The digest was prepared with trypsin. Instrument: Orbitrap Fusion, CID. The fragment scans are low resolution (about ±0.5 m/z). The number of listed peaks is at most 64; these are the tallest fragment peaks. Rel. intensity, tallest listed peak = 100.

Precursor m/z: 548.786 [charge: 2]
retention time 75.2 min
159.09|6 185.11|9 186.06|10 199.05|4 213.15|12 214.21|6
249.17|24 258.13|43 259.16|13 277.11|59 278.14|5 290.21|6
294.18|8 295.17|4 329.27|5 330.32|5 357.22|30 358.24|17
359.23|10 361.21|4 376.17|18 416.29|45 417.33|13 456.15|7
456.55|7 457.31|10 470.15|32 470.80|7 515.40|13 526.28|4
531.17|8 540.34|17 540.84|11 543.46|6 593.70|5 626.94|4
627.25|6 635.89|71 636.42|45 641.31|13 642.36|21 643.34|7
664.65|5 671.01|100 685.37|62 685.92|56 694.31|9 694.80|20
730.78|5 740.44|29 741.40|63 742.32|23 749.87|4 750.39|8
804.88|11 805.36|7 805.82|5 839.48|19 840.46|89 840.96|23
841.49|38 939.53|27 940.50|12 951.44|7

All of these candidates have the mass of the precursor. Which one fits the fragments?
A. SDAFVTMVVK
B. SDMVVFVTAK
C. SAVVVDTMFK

SAVVVDTMFK, option C. Matched fragment ions of the b and y series: 0 for A, 1 for B and 10 for C.

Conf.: 99%
Peak labels: 294.18 -> y2, 526.28 -> y4, 641.31 -> y5, 740.44 -> y6, 839.48 -> y7, 470.15 -> y8++, 159.09 -> b2, 258.13 -> b3, 357.22 -> b4, 456.15 -> b5, 329.27 -> a4